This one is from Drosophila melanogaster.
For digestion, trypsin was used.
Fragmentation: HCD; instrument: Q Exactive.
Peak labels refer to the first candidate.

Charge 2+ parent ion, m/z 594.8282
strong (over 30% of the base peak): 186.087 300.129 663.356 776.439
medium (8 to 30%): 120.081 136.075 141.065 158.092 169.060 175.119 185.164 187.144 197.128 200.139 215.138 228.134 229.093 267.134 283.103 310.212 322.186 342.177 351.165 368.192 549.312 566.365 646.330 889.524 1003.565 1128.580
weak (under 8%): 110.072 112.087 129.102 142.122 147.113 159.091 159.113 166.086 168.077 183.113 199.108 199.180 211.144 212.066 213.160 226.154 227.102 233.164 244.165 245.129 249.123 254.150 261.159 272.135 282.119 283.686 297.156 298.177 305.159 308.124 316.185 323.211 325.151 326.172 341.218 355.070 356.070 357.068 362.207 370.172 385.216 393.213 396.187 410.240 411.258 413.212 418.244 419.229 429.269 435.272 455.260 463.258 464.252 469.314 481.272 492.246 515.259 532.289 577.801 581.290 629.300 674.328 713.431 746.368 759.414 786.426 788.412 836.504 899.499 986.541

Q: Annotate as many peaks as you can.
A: y1 +R = 175.119; y2 +F = 322.186; y3 +L = 435.272; y4 +N = 549.312; y5 +N = 663.356; y6 +L = 776.439; y7 +L = 889.524; y8 +N = 1003.565; b2 +AN = 186.087; b3 +N = 300.129; b4 +L = 413.212; y2-NH3 = 305.159; y3-NH3 = 418.244; y4-NH3 = 532.289; y5-NH3 = 646.330; y6-NH3 = 759.414; y8-NH3 = 986.541; b2-H2O = 168.077; b2-NH3 = 169.060; b3-H2O = 282.119; b3-NH3 = 283.103; b4-NH3 = 396.187; a2 = 158.092; a3 = 272.135; a4 = 385.216; int(NL-CO) = 200.139; int(NL) = 228.134; int(NN) = 229.093; int(LF-CO) = 233.164; int(LF) = 261.159; int(NLL) = 341.218; int(NNL) = 342.177; int(NNLL) = 455.260; imm R-NH3 = 112.087; imm F = 120.081

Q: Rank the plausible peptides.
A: ANNLLNNLFR
Probability: 0.99

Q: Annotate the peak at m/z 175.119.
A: The peak at m/z 175.119 is y1: the last residue (R), charge 1+.

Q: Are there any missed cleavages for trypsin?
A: None present.

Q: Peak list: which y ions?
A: y1, y2, y3, y4, y5, y6, y7 and y8.